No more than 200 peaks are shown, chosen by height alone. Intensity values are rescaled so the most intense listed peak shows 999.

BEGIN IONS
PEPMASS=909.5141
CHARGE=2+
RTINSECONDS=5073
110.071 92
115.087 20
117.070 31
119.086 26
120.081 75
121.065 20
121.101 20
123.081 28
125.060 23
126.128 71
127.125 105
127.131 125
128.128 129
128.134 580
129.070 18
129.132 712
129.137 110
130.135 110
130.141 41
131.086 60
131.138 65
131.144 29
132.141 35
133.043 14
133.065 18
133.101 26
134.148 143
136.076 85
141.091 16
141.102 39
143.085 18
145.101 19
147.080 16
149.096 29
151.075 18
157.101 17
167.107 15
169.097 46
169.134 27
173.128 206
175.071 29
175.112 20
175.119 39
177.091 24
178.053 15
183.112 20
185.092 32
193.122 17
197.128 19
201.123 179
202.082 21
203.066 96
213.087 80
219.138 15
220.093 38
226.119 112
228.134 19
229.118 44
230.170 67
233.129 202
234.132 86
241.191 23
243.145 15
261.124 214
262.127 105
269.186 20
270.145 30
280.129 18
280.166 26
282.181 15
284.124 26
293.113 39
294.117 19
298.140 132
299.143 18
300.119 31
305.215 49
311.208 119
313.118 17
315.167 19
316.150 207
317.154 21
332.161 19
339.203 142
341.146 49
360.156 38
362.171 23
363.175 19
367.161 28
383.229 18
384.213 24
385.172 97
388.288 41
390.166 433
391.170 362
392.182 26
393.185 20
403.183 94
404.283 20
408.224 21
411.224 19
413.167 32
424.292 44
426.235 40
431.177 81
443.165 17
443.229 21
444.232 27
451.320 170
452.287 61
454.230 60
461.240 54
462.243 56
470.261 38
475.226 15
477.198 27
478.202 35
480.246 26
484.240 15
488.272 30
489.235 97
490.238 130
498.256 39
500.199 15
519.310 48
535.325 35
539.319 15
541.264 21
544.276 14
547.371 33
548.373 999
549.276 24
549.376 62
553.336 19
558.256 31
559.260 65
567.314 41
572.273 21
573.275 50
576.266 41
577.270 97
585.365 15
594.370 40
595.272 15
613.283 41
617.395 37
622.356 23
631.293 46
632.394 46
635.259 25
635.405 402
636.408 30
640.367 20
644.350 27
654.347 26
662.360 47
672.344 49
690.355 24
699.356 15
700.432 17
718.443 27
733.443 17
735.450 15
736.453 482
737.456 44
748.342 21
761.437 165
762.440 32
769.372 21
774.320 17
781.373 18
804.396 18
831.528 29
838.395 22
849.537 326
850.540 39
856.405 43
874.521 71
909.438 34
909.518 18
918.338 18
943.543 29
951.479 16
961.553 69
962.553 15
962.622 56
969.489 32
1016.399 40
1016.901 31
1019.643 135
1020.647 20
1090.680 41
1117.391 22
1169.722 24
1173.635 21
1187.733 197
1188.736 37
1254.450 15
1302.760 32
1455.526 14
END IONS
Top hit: SLDSLDPAGLLTSPK[+304.2071] (0.99)
PTMs: a TMTpro tag on K15; Elemental formula: C74[13C]7H137N17[15N]2O27; Precursor error: +1.6 ppm; Explained intensity: 58%; Backbone bonds with an ion: 13 of 14; From protein: Disks large-associated protein 1 (Dlgap1, Q9D415); Residues: 425-439; Protein's organism: Mus musculus; Neutral mass: 1817.014 Da; Order not shown by the fragments: S1-L2
Marked peaks: 126.128 = tag reporter; 127.125 = tag reporter; 127.131 = tag reporter; 128.128 = tag reporter; 128.134 = tag reporter; 129.132 = tag reporter; 129.137 = tag reporter; 130.135 = tag reporter; 130.141 = tag reporter; 131.138 = tag reporter; 131.144 = tag reporter; 132.141 = tag reporter; 134.148 = tag reporter; 141.102 = internal PA-CO; 169.097 = internal PA; 173.128 = a2; 175.071 = internal DS-CO; 183.112 = b2-H2O; 185.092 = internal SP; 201.123 = b2; 203.066 = internal DS; 213.087 = internal DP; 226.119 = internal PAG; 229.118 = internal LD; 284.124 = internal DPA; 298.140 = b3-H2O; 299.143 = b3-H2O M+1; 305.215 = whole tag; 316.150 = b3; 317.154 = b3 M+1; 339.203 = internal PAGL; 341.146 = internal DPAG; 385.172 = b4-H2O; 403.183 = b4; 431.177 = internal DSLD; 451.320 = y1; 452.287 = internal PAGLL; 498.256 = b5-H2O; 548.373 = y2; 549.376 = y2 M+1; 553.336 = internal PAGLLT; 585.365 = y9-H2O^2; 594.370 = y9^2; 613.283 = b6-H2O; 617.395 = y3-H2O; 631.293 = b6; 635.405 = y3; 636.408 = y3 M+1; 718.443 = y4-H2O; 736.453 = y4; 737.456 = y4 M+1; 781.373 = b8-H2O; 831.528 = y5-H2O; 838.395 = b9-H2O; 849.537 = y5; 850.540 = y5 M+1; 856.405 = b9; 909.518 = precursor^2; 951.479 = b10-H2O; 962.622 = y6; 969.489 = b10; 1019.643 = y7; 1020.647 = y7 M+1; 1090.680 = y8; 1169.722 = y9-H2O; 1187.733 = y9; 1188.736 = y9 M+1; 1302.760 = y10

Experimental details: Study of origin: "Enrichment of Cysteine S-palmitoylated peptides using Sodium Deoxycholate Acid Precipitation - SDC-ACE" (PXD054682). Organisms in this study: Acyrthosiphon pisum and Mus musculus. The sample: material: tissue membrane protein fraction (pooled TMT mix of six tissues); tmt channels: kidney, heart, brain, liver, brown adipose tissue, white adipose tissue (2 replicates each), tissue mixture; extract: SDC-ACE enriched de-palmitoylated peptides; method: TMTpro labelling, high pH RP fractionation, Orbitrap Exploris 480, HCD; fraction: high pH fraction 05. Proteins were cut into peptides with trypsin. Fragmentation | HCD.